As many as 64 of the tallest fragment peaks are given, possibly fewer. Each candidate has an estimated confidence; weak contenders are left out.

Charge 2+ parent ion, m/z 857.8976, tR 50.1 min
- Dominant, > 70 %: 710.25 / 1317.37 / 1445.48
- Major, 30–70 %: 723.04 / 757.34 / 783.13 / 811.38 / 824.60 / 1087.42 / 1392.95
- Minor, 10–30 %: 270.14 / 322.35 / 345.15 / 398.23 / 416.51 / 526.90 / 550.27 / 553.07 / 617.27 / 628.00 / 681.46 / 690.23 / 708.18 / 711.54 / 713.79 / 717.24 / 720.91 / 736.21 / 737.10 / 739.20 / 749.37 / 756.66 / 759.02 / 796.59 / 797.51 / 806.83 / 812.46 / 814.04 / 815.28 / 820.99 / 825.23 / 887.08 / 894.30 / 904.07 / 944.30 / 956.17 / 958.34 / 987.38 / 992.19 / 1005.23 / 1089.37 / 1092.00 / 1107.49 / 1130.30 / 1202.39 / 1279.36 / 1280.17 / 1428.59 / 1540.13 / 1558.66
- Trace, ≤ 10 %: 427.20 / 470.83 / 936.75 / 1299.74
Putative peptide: [Carbamidomethyl]-VLQDDEFTC[Carbamidomethyl]DLFR
Confidence in the match: 0.80
Other contenders: something unlisted, 0.20
Neutral mass: 1713.781 Da
Assigned peaks: 270.14 = b2, 322.35 = y2, 398.23 = b3, 550.27 = y4, 628.00 = b5, 710.25 = y5, 723.04 = y11^2, 739.20 = b6-18, 757.34 = b6, 811.38 = y6, 812.46 = y6 isotope, 958.34 = y7, 987.38 = b8-18, 1005.23 = b8, 1087.42 = y8, 1202.39 = y9, 1317.37 = y10, 1445.48 = y11, 1558.66 = y12

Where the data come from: In terms of species, the sample is from Mus musculus. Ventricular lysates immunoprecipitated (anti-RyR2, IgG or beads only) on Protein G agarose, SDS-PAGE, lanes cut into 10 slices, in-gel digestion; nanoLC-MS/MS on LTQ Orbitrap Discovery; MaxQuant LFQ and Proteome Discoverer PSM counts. Conditions of this sample: material: heart ventricle lysate. Digestion protease: trypsin. Which instrument and fragmentation? LTQ Orbitrap Discovery and CID. Fragment m/z values are accurate only to about 0.5.